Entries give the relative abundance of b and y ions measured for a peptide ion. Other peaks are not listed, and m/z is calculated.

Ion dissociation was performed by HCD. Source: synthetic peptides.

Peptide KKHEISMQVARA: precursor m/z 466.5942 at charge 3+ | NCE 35
129.102 56 b2++
208.634 3 y4++
246.156 14 y2
257.197 10 b2
262.153 5 b4++
272.664 4 y5++
317.193 58 y3
318.695 19 b5++
338.184 5 y6++
362.211 21 b6++
394.256 4 b3
416.262 100 y4
427.731 23 b7++
438.242 4 y8++
491.761 15 b8++
523.299 11 b4
541.295 3 b9++
544.320 91 y5
571.293 11 y10++
635.340 4 y11++
636.383 9 b5
675.361 26 y6
723.415 8 b6
762.393 32 y7
854.455 5 b7
875.477 4 y8
982.514 3 b8
1004.519 3 y9

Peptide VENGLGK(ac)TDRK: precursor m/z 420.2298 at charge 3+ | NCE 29
147.113 14 y1
229.118 26 b2
303.214 25 y2
345.201 4 y5++
373.711 26 y6++
418.241 8 y3
430.253 15 y7++
458.764 37 y8++
515.786 56 y9++
519.289 37 y4
580.307 35 y10++
689.394 15 y5
746.416 100 y6
859.500 11 y7
916.521 13 y8

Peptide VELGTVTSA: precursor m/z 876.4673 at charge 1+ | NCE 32
177.087 15 y2
229.118 100 b2
278.135 34 y3
342.202 25 b3
377.203 7 y4
399.224 16 b4
500.271 51 b5
599.340 18 b6
648.356 15 y7
700.388 10 b7

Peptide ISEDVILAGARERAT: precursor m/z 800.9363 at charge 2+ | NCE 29
201.123 7 b2
330.166 1 b3
347.204 11 y3
380.707 1 y7++
416.225 2 y8++
445.193 15 b4
472.767 5 y9++
476.246 5 y4
529.309 6 y10++
544.261 21 b5
578.844 100 y11++
627.838 3 b12++
636.357 26 y12++
657.345 10 b6
700.878 5 y13++
703.385 2 y6
705.889 27 b13++
741.407 13 b14++
744.394 15 y14++
760.406 7 y7
770.429 53 b7
831.443 7 y8
841.467 2 b8
944.527 8 y9
1057.611 4 y10
1125.626 2 b11
1254.669 7 b12

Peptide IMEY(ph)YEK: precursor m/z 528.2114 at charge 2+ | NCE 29
147.113 6 y1
245.132 12 b2
276.155 3 y2
374.174 2 b3
439.219 7 y3
471.669 13 y6++
682.248 20 y4
811.291 92 y5
942.331 100 y6

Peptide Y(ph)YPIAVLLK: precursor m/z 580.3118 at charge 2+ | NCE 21
147.113 2 y1
260.197 2 y2
373.281 6 y3
377.265 40 y7++
407.100 24 b2
458.797 2 y8++
472.349 4 y4
504.153 2 b3
543.386 10 y5
617.237 4 b4
656.471 4 y6
688.274 2 b5
753.523 100 y7
787.343 4 b6
900.427 1 b7
1013.511 2 b8

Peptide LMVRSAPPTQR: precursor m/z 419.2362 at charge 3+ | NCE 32
175.119 25 y1
245.132 5 b2
251.143 8 y4++
299.669 21 y5++
303.178 7 y2
329.689 3 b6++
344.200 1 b3
378.215 2 b7++
404.225 18 y3
456.754 4 y8++
500.301 6 b4
501.278 100 y4
506.288 71 y9++
571.809 83 y10++
587.333 12 b5
598.331 31 y5
658.370 54 b6
669.368 3 y6
756.400 10 y7

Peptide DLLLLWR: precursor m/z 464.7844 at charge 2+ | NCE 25
175.119 5 y1
229.118 74 b2
294.187 1 y4++
342.202 37 b3
350.729 9 y5++
361.198 20 y2
455.286 8 b4
474.282 65 y3
568.370 1 b5
587.366 100 y4
700.450 98 y5

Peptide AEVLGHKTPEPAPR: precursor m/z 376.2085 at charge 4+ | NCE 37
175.119 32 y1
201.087 21 b2
220.634 9 y4++
272.172 46 y2
300.155 3 b3
343.209 19 y3
368.211 3 b7++
440.262 100 y4
569.304 3 y5
666.357 20 y6
767.405 10 y7
895.500 6 y8

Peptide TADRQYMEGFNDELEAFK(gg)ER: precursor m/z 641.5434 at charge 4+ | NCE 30
173.092 12 b2
175.119 14 y1
304.162 19 y2
347.188 5 y4++
368.175 17 b6++
382.706 7 y5++
433.695 6 b7++
444.220 6 b4
447.227 5 y6++
498.216 5 b8++
503.769 7 y7++
526.727 11 b9++
546.299 41 y3
572.279 18 b5
682.826 11 y10++
693.368 62 y4
714.796 20 b12++
735.342 59 b6
756.360 7 y11++
764.405 100 y5
779.317 18 b13++
784.871 17 y12++
849.392 18 y13++
866.383 35 b7
893.448 82 y6
914.912 6 y14++
995.425 23 b8
996.444 5 y15++
1006.532 36 y7
1052.447 18 b9
1135.574 11 y8
1250.601 7 y9
1364.644 5 y10

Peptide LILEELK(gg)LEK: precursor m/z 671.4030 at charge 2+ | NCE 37
147.113 19 y1
227.175 92 b2
276.155 10 y2
340.259 7 b3
389.239 27 y3
469.302 13 b4
558.319 2 y8++
598.345 20 b5
631.377 49 y4
711.429 1 b6
744.461 37 y5
873.504 55 y6
1002.547 70 y7
1115.631 100 y8
1228.715 7 y9

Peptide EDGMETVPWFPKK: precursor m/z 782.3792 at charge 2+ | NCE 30
147.113 5 y1
245.077 3 b2
275.208 5 y2
302.098 19 b3
372.261 59 y3
401.734 1 y6++
433.139 5 b4
519.329 17 y4
562.181 3 b5
660.344 4 y11++
663.229 4 b6
705.408 5 y5
717.858 2 y12++
762.297 2 b7
802.461 100 y6
901.529 14 y7
1002.577 24 y8
1131.620 21 y9
1262.660 3 y10
1319.682 4 y11

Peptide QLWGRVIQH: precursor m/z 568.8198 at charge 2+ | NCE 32
156.077 100 y1
242.150 11 b2
284.135 7 y2
397.219 3 y3
428.229 2 b3
448.248 6 y7++
491.285 4 b8++
496.288 2 y4
504.791 5 y8++
641.352 3 b5
709.410 21 y6
740.420 11 b6
853.504 19 b7
895.490 62 y7
981.563 33 b8
1008.574 8 y8